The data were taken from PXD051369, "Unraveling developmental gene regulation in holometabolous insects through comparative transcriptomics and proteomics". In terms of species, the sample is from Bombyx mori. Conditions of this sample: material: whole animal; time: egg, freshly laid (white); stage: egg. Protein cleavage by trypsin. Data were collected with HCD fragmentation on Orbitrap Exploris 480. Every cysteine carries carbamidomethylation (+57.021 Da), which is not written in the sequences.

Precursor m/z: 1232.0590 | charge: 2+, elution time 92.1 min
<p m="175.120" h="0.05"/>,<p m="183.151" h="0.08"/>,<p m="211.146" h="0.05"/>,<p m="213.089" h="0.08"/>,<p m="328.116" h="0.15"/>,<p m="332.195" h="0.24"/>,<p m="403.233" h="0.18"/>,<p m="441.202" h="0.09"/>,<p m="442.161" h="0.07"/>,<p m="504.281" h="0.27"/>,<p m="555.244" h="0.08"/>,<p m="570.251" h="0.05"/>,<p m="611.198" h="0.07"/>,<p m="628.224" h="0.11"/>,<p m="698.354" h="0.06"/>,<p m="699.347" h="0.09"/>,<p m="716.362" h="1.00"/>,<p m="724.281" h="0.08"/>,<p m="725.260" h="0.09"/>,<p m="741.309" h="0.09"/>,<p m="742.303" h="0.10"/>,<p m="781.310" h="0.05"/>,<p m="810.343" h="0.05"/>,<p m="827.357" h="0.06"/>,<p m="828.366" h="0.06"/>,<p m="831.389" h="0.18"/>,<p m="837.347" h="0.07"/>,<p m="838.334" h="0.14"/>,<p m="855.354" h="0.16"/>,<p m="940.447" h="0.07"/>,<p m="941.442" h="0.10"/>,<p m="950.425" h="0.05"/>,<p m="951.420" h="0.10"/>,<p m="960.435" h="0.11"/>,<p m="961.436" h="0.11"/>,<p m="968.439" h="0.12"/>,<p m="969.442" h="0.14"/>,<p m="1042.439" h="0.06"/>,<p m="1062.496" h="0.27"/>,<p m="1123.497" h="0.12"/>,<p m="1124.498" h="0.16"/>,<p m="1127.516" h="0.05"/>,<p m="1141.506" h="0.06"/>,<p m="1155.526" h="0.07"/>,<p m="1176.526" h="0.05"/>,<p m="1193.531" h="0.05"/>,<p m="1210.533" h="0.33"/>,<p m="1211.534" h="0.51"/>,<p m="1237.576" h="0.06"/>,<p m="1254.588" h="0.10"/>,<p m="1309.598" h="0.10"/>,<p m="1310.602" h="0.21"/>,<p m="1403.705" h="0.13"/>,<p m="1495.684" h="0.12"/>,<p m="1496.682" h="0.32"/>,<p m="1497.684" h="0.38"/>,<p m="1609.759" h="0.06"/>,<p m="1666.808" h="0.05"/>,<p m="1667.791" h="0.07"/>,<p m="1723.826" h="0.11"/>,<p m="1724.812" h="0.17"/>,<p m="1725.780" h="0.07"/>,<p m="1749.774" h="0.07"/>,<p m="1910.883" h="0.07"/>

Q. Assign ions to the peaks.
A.
332.195	y3 +GQK
403.233	y4 +A
504.281	y5 +T
716.362	y7 +PD
831.389	y8 +D
960.435	y9 +E
1123.497	y10 +Y
1210.533	y11 +S
1309.598	y12 +V
1495.684	y13 +W
211.146	b2 +LP
441.202	b4 +DD
555.244	b5 +N
741.309	b7 +GE
855.354	b9 +GG
968.439	b10 +I
698.354	y7-H2O
724.281	b7-NH3
781.310	b8-NH3
837.347	b9-H2O
838.334	b9-NH3
950.425	b10-H2O
951.420	b10-NH3
183.151	a2
827.357	a9
940.447	a10
213.089	int(PD)
328.116	int(PDD)
442.161	int(PDDN)
570.251	int(PDTAGQ)
628.224	int(PDDNGE)
828.366	a9 13C
961.436	y9 13C
969.442	b10 13C
1124.498	y10 13C

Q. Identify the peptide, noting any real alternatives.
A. LPDDNGEGGIWVSYEDPDTAGQK
Match probability: 99%

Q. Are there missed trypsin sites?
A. No site was missed.